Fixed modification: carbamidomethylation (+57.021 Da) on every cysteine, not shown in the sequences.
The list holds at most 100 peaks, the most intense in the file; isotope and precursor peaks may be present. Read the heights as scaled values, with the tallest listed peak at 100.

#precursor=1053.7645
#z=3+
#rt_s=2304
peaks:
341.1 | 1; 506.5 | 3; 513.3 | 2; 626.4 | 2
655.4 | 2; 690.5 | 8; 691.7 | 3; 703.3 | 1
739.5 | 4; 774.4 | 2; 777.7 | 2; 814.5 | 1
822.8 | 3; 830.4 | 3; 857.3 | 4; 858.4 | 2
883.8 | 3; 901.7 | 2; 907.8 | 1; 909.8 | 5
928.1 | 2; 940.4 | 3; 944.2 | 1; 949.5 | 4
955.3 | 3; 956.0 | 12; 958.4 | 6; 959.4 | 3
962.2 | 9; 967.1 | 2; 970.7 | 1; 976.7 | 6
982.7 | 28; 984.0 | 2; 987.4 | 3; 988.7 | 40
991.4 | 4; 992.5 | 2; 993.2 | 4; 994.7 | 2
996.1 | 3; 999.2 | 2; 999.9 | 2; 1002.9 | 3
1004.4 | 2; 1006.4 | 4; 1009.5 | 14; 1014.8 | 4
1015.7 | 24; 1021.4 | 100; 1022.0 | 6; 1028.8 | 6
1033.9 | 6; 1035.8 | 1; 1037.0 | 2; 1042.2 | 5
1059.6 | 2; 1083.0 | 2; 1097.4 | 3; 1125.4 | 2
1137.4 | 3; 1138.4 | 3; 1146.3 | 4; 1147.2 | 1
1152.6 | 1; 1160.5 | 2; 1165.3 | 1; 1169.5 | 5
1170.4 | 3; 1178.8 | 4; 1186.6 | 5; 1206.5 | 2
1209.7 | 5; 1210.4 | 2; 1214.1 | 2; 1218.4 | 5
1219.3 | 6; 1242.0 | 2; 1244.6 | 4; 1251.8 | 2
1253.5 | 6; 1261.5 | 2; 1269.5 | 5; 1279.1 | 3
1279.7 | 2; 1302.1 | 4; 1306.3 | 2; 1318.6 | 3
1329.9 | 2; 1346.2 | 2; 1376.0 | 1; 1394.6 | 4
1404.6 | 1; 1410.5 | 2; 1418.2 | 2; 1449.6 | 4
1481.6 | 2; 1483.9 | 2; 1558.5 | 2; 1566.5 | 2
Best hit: MLQAIS[Phospho]PKQS[Phospho]PSSS[Phospho]PTHERS[Phospho]PSPSFR
How sure: 55%
Also possible: MLQAIS[Phospho]PKQS[Phospho]PSSS[Phospho]PTHERSPS[Phospho]PSFR, 10%; MLQAIS[Phospho]PKQS[Phospho]PS[Phospho]SSPTHERS[Phospho]PSPSFR, 5%
Annotated peaks under the best match: 690.5 y(6), 1279.7 y(10), 822.8 y(13)^2, 958.4 y(16)^2, 1042.2 y(17)^2, 1218.4 y(20)^2, 1302.1 y(21)^2, 1244.6 b(10), 1009.5 b(17)^2, 1169.5 y(20)-H3PO4^2, 626.4 b(6)-H3PO4, 1186.6 b(20)-H3PO4^2, 1021.4 parent-H3PO4^3, 691.7 y(6) M+1

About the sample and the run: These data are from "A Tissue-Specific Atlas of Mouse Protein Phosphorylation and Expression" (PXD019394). The origin of the sample is Mus musculus. Conditions of this sample: run type: fraction series; material: testis; extract: phosphopeptides, SCX-IMAC enrichment; fraction: 6. The proteins had been digested by trypsin. Tandem mass spectra were obtained on LTQ Orbitrap by means of CID fragmentation. Fragment masses are of low resolution, good to about 0.5 m/z.